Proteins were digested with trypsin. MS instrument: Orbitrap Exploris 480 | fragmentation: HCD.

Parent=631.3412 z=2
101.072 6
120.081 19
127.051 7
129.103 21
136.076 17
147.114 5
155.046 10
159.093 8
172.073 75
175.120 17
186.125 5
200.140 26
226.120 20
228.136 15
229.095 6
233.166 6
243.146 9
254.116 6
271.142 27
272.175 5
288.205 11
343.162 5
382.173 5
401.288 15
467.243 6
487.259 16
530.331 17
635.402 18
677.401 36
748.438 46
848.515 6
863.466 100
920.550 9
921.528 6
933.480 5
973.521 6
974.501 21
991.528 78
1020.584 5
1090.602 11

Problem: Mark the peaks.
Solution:
mz,ion
175.120,y1
288.205,y2
401.288,y3
530.331,y4
677.401,y5
748.438,y6
863.466,y7
991.528,y8
1090.602,y9
172.073,b2
271.142,b3
973.521,y8-H2O
974.501,y8-NH3
487.259,y8-H2O++
155.046,b2-NH3
254.116,b3-NH3
382.173,b4-NH3
243.146,a3
200.140,internal-VQ-CO
228.136,internal-VQ
343.162,internal-VQD
101.072,Imm-Q
120.081,Imm-F

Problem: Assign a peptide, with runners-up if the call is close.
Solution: GNVQDAFELIR (prob. 0.90)